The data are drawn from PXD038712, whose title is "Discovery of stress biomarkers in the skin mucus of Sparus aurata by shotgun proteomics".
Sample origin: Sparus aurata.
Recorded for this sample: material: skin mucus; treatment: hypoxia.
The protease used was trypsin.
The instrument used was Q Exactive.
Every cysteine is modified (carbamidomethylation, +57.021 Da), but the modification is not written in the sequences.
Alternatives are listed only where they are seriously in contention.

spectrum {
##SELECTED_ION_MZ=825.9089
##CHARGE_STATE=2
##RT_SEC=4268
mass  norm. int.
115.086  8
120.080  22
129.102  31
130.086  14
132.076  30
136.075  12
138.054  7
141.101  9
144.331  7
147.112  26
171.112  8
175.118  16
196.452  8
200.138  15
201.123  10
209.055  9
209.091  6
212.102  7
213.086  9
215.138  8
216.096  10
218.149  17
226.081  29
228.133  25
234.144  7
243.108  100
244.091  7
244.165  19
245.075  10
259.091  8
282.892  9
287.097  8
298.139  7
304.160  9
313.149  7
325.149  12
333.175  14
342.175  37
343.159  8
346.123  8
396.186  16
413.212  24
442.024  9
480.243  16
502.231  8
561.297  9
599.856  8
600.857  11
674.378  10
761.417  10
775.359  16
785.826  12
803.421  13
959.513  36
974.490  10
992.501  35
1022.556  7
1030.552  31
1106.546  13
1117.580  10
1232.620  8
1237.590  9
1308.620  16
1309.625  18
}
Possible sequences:
  FGTNNSAGVEISAVER (confidence 99%)
PTMs: none; Monoisotopic mass: 1649.8009 Da; Mass error: +1.4 ppm; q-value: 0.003; Protein: TBC1 domain family member 23 (TBC1D23, A0A671W6L2); Protein positions: 655-670; Neutral mass: 1649.803 Da; Order not shown by the fragments: F1-N5, G8-V9, S12-V14
Identified fragments:
m/z 120.080: immonium F
m/z 175.118: y(1)
m/z 304.160: y(2)
m/z 561.297: y(5)
m/z 674.378: y(6)
m/z 803.421: y(7)
m/z 959.513: y(9)
m/z 1030.552: y(10)
m/z 1117.580: y(11)